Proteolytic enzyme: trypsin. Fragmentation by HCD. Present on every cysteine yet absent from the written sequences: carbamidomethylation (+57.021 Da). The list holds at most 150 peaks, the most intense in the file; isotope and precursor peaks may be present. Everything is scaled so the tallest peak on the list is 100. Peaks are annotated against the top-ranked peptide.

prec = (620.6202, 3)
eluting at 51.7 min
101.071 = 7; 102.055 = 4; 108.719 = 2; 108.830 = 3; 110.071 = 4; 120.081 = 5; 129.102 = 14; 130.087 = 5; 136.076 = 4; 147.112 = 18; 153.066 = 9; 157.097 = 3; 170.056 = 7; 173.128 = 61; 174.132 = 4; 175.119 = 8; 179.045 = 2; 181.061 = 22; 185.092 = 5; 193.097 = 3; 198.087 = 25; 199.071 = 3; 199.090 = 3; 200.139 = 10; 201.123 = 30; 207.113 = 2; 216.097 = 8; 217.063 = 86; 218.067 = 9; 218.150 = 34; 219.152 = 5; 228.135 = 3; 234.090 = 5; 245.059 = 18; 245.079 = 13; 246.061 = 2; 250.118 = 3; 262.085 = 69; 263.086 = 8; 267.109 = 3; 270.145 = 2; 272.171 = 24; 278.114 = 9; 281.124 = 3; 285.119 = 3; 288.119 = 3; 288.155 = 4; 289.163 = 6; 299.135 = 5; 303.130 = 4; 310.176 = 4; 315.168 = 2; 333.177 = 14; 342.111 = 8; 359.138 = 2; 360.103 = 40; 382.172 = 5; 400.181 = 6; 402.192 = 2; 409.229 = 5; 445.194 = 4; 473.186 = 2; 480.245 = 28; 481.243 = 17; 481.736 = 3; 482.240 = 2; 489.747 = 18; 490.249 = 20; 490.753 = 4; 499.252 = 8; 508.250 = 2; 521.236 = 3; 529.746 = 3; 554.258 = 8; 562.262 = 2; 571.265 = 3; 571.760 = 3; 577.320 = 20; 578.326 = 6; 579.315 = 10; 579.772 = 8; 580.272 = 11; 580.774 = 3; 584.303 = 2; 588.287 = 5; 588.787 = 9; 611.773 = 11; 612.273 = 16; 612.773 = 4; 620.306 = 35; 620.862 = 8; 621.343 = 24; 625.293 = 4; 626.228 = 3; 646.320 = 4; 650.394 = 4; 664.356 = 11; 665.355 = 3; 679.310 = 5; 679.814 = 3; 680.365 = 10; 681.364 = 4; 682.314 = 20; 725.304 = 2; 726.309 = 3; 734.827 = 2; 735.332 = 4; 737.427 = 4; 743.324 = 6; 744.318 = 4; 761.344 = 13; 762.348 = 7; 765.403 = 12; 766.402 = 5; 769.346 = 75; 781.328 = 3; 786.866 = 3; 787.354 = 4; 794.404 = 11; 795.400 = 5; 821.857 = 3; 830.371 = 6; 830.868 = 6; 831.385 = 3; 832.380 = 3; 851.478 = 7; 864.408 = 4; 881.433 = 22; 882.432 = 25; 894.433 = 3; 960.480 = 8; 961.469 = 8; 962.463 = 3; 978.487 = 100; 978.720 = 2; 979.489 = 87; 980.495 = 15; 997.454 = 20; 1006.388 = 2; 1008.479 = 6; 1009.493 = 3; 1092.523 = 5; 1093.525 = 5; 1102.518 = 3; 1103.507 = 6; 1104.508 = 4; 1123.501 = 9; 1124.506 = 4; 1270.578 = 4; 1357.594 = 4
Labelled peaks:
- y1, 175.12
- y2, 272.17
- y3, 409.23
- y5, 577.32
- y5++, 289.16
- y6, 664.36
- y7, 765.40
- y8, 894.43
- y9, 1008.48
- y10, 1123.50
- y10++, 562.26
- y11, 1270.58
- y12++, 679.31
- y15++, 830.37
- b2, 201.12
- b3, 288.16
- y13-NH3++, 734.83
- y15-NH3++, 821.86
- b3-H2O, 270.15
- a2, 173.13
- imm(Q), 101.07
- imm(E), 102.06
- imm(H), 110.07
- imm(F), 120.08
- a2 13C, 174.13
- y5 13C, 578.33
- y6 13C, 665.36
- y12++ 13C, 679.81
- y7 13C, 766.40
- y15++ 13C, 830.87
- y10 13C, 1124.51
Top hit: SLSSQSFDNETSPAHPR
Posterior probability: 99%
PTMs: none
Chemical formula: C77H118N24O30
Theoretical neutral mass: 1858.8446 Da
Error: -3.1 ppm
Intensity explained: 17%
Observed mass: 1858.839 Da
Likely also present: DEDISGASYER, charge 2, m/z 621.27; its peaks: b3 360.10, b4 473.19, y4 554.26, y5 625.29, y6 682.31, y7 769.35, y8 882.43, y9 997.45